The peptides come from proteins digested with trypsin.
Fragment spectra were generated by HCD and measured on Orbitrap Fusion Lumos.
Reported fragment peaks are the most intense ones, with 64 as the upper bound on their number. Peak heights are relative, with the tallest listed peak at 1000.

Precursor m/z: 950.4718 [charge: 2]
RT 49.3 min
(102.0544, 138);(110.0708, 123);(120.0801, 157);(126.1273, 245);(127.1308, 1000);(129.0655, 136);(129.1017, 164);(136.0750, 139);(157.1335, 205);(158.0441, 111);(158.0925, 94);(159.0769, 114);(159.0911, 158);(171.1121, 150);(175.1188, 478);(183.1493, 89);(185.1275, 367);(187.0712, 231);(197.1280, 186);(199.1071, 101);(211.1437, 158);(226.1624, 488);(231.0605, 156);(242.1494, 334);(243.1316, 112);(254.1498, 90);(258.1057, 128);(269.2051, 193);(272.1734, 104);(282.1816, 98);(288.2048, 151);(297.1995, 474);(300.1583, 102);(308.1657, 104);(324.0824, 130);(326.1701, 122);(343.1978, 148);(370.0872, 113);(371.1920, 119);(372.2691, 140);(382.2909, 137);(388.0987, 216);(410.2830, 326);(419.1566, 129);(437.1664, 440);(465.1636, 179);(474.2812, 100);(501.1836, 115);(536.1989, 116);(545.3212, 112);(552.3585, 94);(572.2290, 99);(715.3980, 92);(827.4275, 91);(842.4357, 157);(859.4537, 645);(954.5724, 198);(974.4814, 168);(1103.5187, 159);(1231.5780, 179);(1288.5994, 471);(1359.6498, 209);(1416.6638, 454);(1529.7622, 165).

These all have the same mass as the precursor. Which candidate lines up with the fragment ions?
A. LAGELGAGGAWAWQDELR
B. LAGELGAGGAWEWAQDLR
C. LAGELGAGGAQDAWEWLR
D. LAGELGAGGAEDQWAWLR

Answer: D
Matched ions (b and y): 11 for A, 11 for B, 12 for C and 15 for D.

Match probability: 99%
Peak labels: 102.0544 immonium E, 157.1335 a2, 158.0925 y1-NH3, 159.0911 immonium W, 175.1188 y1, 185.1275 b2, 242.1494 b3, 258.1057 internal-AGE, 288.2048 y2, 343.1978 a4, 371.1920 b4, 474.2812 y3, 545.3212 y4, 842.4357 y6-NH3, 859.4537 y6, 974.4814 y7, 1103.5187 y8, 1231.5780 y10, 1288.5994 y11, 1359.6498 y12, 1416.6638 y13, 1529.7622 y14